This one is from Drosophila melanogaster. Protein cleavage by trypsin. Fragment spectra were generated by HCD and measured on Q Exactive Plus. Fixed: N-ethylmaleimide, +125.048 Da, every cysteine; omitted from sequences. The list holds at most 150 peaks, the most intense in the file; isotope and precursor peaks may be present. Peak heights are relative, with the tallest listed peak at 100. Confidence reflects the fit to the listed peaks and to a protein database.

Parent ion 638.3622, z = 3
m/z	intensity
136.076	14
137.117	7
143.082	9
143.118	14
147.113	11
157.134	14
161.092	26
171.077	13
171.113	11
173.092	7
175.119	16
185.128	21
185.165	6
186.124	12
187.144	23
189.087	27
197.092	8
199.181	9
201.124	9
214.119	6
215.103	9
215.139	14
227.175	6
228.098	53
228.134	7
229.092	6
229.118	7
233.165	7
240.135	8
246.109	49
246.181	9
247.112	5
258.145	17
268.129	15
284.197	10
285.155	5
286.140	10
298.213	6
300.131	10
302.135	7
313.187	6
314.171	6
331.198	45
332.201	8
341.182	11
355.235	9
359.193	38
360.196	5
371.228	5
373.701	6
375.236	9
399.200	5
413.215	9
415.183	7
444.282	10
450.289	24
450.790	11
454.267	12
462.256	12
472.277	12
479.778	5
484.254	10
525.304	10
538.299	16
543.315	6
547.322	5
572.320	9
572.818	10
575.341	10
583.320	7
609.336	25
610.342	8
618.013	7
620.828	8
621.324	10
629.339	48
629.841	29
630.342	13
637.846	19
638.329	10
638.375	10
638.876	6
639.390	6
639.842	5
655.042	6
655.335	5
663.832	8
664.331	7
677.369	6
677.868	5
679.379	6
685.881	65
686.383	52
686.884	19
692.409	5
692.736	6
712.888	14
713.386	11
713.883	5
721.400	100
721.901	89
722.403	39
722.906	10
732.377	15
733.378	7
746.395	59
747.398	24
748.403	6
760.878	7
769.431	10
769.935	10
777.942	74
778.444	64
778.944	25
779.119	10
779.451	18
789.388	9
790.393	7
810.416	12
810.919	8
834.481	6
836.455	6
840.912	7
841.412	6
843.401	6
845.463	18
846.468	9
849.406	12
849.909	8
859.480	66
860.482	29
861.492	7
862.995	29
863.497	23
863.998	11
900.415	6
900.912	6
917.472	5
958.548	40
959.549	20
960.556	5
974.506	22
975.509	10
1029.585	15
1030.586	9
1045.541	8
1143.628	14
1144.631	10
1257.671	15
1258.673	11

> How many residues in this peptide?
18 residues in total.

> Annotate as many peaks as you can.
136.076 is Imm-Y; 143.118 is internal GL-28; 157.134 is internal LA-28; 161.092 is a2; 171.077 is b2-18; 171.113 is internal GL; 175.119 is y1; 185.128 is internal LA; 189.087 is b2; 199.181 is internal LL-28; 201.124 is internal SL; 227.175 is internal LL; 228.098 is b3-18; 228.134 is internal LN; 229.092 is internal NN; 240.135 is internal SGL-18; 246.109 is b3; 247.112 is b3 M+1; 258.145 is internal SGL; 284.197 is internal GLL; 285.155 is internal NAV; 298.213 is internal LLA; 300.131 is internal NNA; 331.198 is a4; 332.201 is a4 M+1; 341.182 is b4-18; 355.235 is internal GLLA; 359.193 is b4; 360.196 is b4 M+1; 371.228 is internal SGLL; 373.701 is y6^2+; 375.236 is y3; 399.200 is internal NNAV; 413.215 is internal ALNN; 444.282 is a5; 454.267 is b5-18; 472.277 is b5; 479.778 is y8^2+; 525.304 is b6-18; 538.299 is y4; 543.315 is b6; 572.320 is y10^2+; 572.818 is y10^2+ M+1; 609.336 is y5; 610.342 is y5 M+1; 620.828 is y11-17^2+; 621.324 is y11-17^2+ M+1; 629.339 is y11^2+; 629.841 is y11^2+ M+1; 630.342 is y11^2+ M+2; 677.369 is y12-17^2+; 677.868 is y12-17^2+ M+1; 679.379 is b14-18^2+; 685.881 is y12^2+; 686.383 is y12^2+ M+1; 686.884 is y12^2+ M+2; 712.888 is y13-17^2+; 713.386 is y13-17^2+ M+1; 713.883 is y13-17^2+ M+2; 721.400 is y13^2+; 721.901 is y13^2+ M+1; 722.403 is y13^2+ M+2; 722.906 is y13^2+ M+3; 746.395 is y6; 747.398 is y6 M+1; 748.403 is y6 M+2; 769.431 is y14-17^2+; 769.935 is y14-17^2+ M+1; 777.942 is y14^2+; 778.444 is y14^2+ M+1; 778.944 is y14^2+ M+2; 779.451 is y14^2+ M+3; 834.481 is y15^2+; 859.480 is y7; 860.482 is y7 M+1; 861.492 is y7 M+2; 862.995 is y16^2+; 863.497 is y16^2+ M+1; 863.998 is y16^2+ M+2; 958.548 is y8; 959.549 is y8 M+1; 960.556 is y8 M+2; 1029.585 is y9; 1030.586 is y9 M+1; 1143.628 is y10; 1144.631 is y10 M+1; 1257.671 is y11; 1258.673 is y11 M+1

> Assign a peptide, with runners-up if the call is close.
{"TSGLLALNNAVIHAYSLR": "99%"}

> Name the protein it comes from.
Exonuclease mut-7 homolog (Nbr, Q9VIF1), residues 150 to 167.